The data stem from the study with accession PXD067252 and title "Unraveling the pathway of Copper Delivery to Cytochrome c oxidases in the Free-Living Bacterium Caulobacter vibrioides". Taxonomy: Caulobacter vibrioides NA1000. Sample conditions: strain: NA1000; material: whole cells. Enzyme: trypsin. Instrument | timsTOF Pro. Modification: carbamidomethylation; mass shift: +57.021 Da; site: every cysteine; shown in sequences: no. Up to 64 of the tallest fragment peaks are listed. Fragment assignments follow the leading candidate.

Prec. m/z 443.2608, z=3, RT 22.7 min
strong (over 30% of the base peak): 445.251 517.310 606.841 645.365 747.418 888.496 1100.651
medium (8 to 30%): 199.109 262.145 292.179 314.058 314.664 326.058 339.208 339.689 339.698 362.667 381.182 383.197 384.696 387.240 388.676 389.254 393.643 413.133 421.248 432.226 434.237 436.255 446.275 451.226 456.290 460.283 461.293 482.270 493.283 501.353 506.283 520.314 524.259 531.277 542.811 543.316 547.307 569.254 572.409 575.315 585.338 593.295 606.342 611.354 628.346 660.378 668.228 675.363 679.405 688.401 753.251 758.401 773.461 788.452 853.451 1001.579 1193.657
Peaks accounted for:
389.25 y(3) +TIR
460.28 y(4) +A
517.31 y(5) +G
645.37 y(6) +Q
773.46 y(7) +K
387.24 y(7) 2+
888.50 y(8) +D
1001.58 y(9) +L
1100.65 y(10) +V
628.35 y(6)-NH3
606.34 y(11)-NH3 2+
606.84 y(11)-NH3 2+ M+1
Candidate peptides: {"VQVLDKQGATIR": "99%"}
Modified residues: none
Molecular formula: C57H102N18O18
Theoretical neutral mass: 1326.7619 Da
Error: -1.0 ppm
Intensity explained: 37%
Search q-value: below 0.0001
Protein match: TonB-dependent outer membrane receptor ChvT (chvT, A0A0H3CCA6)
Location: 561-572
Stretches of unproven order: V1-Q2, T10-R12